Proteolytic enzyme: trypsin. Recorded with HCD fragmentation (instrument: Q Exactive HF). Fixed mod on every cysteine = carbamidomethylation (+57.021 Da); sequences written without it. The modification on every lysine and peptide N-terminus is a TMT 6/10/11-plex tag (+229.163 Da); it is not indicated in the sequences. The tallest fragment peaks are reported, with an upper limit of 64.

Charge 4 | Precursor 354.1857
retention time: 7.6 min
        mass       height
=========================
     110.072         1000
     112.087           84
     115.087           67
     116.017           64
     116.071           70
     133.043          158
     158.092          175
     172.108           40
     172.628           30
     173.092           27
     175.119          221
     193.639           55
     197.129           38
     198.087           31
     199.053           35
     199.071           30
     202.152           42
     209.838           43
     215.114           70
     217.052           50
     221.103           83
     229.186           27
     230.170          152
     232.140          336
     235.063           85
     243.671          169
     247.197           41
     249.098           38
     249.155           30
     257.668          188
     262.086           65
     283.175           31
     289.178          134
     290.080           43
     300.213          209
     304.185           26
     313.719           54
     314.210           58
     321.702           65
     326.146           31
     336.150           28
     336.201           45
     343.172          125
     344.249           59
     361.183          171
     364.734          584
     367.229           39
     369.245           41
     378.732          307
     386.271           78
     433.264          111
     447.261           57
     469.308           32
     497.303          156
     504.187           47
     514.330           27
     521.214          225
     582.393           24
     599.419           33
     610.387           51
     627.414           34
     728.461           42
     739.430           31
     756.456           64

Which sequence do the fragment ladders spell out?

With m/z 354.1857 and charge 4+, the precursor has a neutral mass of 1412.714 Da.

With water plus a proton (19.018) as the starting point, the y ladder from the C-terminus reads:
y1 175.119: +156.101 = R
y2 232.140: +57.021 = G
y3 361.183: +129.043 = E
y4 521.214: +160.031 = C(+57.02)
MH+ - last y ion: 892.51 = an open gap

b ladder, starting at 1.007 for a proton, read from the N-terminus:
b1 386.271: +385.264 = R with the terminal +229.16
b2 514.330: +128.059 = Q
b3 627.414: +113.084 = L/I
b4 756.456: +129.042 = E

Between the cleavages of b 756.456 and y 521.214, by the precursor mass: 137.06 = H

The peptide in the match is RQIEHCEGR, at 1412.715 Da by calculation. The masses do not tell L from I, so that choice is not read from the ladders.

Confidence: 99%
Assignments:
110.072 imm(H)
232.140 y2
378.732 b4++
521.214 y4
175.119 y1
257.668 b2++
158.092 y1-NH3
361.183 y3
133.043 imm(C(cam))
497.303 b2-NH3
230.170 tag ion
343.172 y3-H2O
112.087 imm(R-NH3)
386.271 b1
215.114 y2-NH3
262.086 internal CE-CO
756.456 b4
314.210 b3++
447.261 b5++
193.639 b1++
610.387 b3-NH3
504.187 y4-NH3
290.080 internal CE
728.461 a4
627.414 b3
599.419 a3
739.430 b4-NH3
249.155 b2-NH3++
514.330 b2